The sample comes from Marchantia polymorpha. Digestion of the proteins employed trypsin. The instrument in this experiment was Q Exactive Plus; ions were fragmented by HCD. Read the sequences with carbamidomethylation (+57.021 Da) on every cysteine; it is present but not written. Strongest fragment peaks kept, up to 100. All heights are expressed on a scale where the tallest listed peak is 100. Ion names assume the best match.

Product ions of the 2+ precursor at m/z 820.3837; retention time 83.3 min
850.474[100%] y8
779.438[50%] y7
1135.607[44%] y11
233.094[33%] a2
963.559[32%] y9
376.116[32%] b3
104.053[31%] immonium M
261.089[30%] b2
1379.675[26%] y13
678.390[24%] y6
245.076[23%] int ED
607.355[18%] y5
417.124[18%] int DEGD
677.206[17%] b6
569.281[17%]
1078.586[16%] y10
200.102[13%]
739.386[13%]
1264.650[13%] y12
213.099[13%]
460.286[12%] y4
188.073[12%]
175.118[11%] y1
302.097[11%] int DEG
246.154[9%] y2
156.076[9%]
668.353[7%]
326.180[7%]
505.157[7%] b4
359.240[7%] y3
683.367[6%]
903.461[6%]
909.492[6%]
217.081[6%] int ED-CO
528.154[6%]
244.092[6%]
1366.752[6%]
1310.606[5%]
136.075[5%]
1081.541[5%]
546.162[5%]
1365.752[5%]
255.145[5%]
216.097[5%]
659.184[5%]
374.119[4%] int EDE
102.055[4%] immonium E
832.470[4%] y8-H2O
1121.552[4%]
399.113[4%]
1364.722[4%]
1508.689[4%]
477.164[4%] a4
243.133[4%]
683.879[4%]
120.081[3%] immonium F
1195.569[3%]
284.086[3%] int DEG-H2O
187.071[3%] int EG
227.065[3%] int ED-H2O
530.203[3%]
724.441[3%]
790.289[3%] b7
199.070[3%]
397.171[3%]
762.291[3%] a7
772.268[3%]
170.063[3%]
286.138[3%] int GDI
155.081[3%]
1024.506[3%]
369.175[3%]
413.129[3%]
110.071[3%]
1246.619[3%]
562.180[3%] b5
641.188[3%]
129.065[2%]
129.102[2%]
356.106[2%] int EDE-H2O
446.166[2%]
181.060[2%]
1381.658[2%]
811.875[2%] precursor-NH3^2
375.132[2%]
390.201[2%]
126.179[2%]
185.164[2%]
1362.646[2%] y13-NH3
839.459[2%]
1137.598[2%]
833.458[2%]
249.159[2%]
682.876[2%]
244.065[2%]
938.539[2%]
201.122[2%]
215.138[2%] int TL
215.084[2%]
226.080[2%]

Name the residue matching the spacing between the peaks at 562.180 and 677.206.
The peaks are 115.026 apart, matching aspartate (D) with residue mass 115.027.

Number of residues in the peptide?
15 residues.

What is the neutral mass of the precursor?
It comes to 1638.753 Da, via (m/z − 1.00728) × 2.

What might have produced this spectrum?
MEDEGDIATAFTLAR (near certain, 99%)

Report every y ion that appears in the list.
y1, y2, y3, y4, y5, y6, y7, y8, y9, y10, y11, y12 and y13.

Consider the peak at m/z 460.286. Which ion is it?
m/z 460.286 is identified as y4, representing the last 4 residues (TLAR), charge 1+.

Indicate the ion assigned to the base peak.
The annotation at m/z 850.474 is y8, which stands for the last 8 residues (ATAFTLAR), charge 1+.

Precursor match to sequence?
Theory gives m/z 820.3852; the error is then -1.9 ppm.